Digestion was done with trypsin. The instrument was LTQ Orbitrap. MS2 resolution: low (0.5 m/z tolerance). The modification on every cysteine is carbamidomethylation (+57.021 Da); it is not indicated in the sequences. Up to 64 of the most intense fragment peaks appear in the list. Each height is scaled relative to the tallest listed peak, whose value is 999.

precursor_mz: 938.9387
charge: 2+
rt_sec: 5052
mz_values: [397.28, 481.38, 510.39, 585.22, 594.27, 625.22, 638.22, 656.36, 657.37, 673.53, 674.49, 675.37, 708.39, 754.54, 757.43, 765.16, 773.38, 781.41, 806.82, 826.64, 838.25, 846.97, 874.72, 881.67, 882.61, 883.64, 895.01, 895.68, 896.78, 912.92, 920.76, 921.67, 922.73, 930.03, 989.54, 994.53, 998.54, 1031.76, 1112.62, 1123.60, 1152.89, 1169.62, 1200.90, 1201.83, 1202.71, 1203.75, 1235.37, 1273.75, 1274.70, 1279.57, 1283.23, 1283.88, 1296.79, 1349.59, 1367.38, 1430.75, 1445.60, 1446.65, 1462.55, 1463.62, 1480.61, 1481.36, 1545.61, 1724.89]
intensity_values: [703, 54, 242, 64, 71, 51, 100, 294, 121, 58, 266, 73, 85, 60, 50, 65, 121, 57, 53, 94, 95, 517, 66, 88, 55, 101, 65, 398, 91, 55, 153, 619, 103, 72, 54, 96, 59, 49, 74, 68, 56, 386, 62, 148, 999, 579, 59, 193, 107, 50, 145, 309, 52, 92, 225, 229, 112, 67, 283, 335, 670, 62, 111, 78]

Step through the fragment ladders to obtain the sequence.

The precursor at m/z 938.9387 with charge 2+ has a neutral mass of 1875.863 Da.

Start at 19.018 (water plus a proton) and follow the y series from the C-terminus:
y? 397.28: +378.26 = unidentified residues
y? 510.39: +113.11 = L/I
y? 625.22: +114.83 = D
y? 754.54: +129.32 = E
y? 883.64: +129.10 = E
y? 998.54: +114.90 = D
y? 1112.62: +114.08 = N
y? 1169.62: +57.00 = G
y? 1283.88: +114.26 = N
y? 1430.75: +146.87 = F
y? 1545.61: +114.86 = D
From: last y ion; to: whole peptide (MH+); difference: 331.26 = unidentified residues

Stepping through the b ions from the N-terminus, beginning from a proton (1.007):
b? 594.27: +593.26 = unidentified residues
b? 708.39: +114.12 = N
b? 994.53: +286.14 = unidentified residues
b? 1123.60: +129.07 = E
b? 1367.38: +243.78 = a gap that may be D + E, or F + P, or L/I + M, or M(+15.99) + P (this step gives no order)
b? 1480.61: +113.23 = L/I
b? 1724.89: +244.28 = a gap that may be D + E, or F + P, or L/I + M, or M(+15.99) + P (this step gives no order)
Delta mass, final b ion to full peptide (MH+ minus water): 133.97 = unidentified residues

Reading, N- to C-terminus: [gap 331.26]DFNGNDEEDL[gap 244.28][gap 133.97] (unresolved stretches are given as masses). Each L may be isoleucine.

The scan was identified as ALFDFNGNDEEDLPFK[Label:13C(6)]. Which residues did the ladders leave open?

- ALF: calculated 331.190, observed 331.26
- PF: calculated 244.121, observed 244.28
- K[Label:13C(6)]: calculated 134.115, observed 133.97
Peptide mass: 1875.862 Da (calculated).

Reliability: high, 99%
Fragment assignments: 397.28 (y3), 510.39 (y4), 585.22 (y10++), 594.27 (b5), 625.22 (y5), 708.39 (b6), 754.54 (y6), 773.38 (y13++), 846.97 (y14++), 883.64 (y7), 930.03 (prec-H2O++), 994.53 (b9), 998.54 (y8), 1112.62 (y9), 1123.60 (b10), 1169.62 (y10), 1235.37 (b11-NH3), 1283.88 (y11), 1349.59 (b12-H2O), 1367.38 (b12), 1430.75 (y12), 1462.55 (b13-H2O), 1463.62 (b13-NH3), 1480.61 (b13), 1545.61 (y13), 1724.89 (b15)